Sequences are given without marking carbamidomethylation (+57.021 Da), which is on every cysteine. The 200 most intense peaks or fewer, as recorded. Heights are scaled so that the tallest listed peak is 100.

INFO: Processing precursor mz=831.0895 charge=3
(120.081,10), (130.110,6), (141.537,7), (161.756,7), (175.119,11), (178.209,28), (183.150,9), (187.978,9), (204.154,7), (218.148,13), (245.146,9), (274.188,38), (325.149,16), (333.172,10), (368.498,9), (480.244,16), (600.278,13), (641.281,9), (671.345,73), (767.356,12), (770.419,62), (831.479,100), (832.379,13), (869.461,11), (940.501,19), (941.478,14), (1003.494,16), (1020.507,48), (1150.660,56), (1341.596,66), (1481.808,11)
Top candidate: DAARGEPATAAGEGSPLAVVGPAGDVR
Assignment confidence: low
Neutral mass: 2490.247 Da
Ions assigned: 175.119 y1, 274.188 y2, 600.278 b6, 671.345 y7, 770.419 y8, 1150.660 y12, 1341.596 b15

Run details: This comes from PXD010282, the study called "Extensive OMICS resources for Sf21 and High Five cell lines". The study covers Spodoptera frugiperda and Trichoplusia ni. Recorded for this sample: strain: High Five; material: cells; extract: tryptic peptides, high pH reversed-phase prefractionated; method: MaxQuant Andromeda peak list, HCD FTMS. The protease used was trypsin. Fragment peaks have been charge-reduced to 1+ wherever their charge could be determined.